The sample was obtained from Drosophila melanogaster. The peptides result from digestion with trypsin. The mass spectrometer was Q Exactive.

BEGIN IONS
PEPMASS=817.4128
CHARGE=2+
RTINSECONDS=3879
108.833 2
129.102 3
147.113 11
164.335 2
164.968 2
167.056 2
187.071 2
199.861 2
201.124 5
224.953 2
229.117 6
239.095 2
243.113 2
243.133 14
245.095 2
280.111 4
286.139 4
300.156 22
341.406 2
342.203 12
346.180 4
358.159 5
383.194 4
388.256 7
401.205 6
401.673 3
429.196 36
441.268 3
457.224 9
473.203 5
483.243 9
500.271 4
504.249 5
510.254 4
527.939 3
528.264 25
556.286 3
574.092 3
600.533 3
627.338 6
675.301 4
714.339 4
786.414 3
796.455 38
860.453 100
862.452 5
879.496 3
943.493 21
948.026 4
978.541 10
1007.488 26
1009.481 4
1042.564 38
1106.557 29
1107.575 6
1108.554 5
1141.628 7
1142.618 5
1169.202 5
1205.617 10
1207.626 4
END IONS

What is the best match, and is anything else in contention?
1. ADLEVVM(ox)PM(ox)IDAAVK, confident, 99%

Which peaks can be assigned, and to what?
y(8) = 860.453 | y(10)-CH4SO = 1042.564 | y(8)-CH4SO = 796.455 | b(4) = 429.196 | y(10) = 1106.557 | y(9) = 1007.488 | b(5) = 528.264 | b(3) = 300.156 | y(9)-CH4SO = 943.493 | internal LE = 243.133 | internal LEV = 342.203 | y(1) = 147.113 | y(11) = 1205.617 | y(4) = 388.256 | y(11)-CH4SO = 1141.628 | internal DL = 229.117 | b(6) = 627.338 | a(4) = 401.205 | internal DLE = 358.159 | internal DL-CO = 201.124 | y(9)++ = 504.249 | internal PM(ox)ID = 473.203 | a(5) = 500.271 | internal VVM(ox) = 346.180 | b(5)-H2O = 510.254 | internal LEVV = 441.268 | y(1)-H2O = 129.102 | b(2) = 187.071 | internal M(ox)P = 245.095

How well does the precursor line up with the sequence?
Computed m/z 817.4124, giving +0.5 ppm error.

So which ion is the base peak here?
Identity of m/z 860.453: y(8) - the last 8 residues (PMIDAAVK), charge 1+.

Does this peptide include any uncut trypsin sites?
None.